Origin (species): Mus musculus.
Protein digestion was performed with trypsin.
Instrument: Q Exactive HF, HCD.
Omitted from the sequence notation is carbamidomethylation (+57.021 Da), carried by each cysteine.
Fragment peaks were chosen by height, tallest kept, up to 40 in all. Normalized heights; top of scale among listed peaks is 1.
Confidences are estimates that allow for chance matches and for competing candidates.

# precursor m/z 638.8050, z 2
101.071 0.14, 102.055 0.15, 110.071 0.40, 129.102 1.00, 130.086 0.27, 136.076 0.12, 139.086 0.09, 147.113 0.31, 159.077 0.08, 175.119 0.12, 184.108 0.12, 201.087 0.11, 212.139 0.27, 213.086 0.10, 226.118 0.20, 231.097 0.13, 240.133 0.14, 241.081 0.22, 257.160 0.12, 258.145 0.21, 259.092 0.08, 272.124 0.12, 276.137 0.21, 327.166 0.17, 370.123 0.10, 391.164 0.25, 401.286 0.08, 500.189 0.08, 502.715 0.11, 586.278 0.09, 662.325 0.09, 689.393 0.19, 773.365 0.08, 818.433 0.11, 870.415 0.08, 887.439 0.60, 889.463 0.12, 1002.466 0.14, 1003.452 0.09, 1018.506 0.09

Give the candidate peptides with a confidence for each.
EEEAEGETVRK (0.99)

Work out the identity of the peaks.
a1+ 102.055 | y1-H2O+ 129.102 | y1-NH3+ 130.086 | y1+ 147.113 | a2+ 231.097 | b2-H2O+ 241.081 | b2+ 259.092 | b3-H2O+ 370.123 | y6+ 689.393 | y7+ 818.433 | y8+ 889.463 | y9+ 1018.506

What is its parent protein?
NACHT, LRR and PYD domains-containing protein 3 (Nlrp3, Q8R4B8), residues 533 to 543.

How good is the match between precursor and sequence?
Taking 638.8044 as the calculated m/z, the error equals +0.9 ppm.

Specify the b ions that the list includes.
b2.

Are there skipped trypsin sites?
Missed cleavages: 1; C-terminal to R10.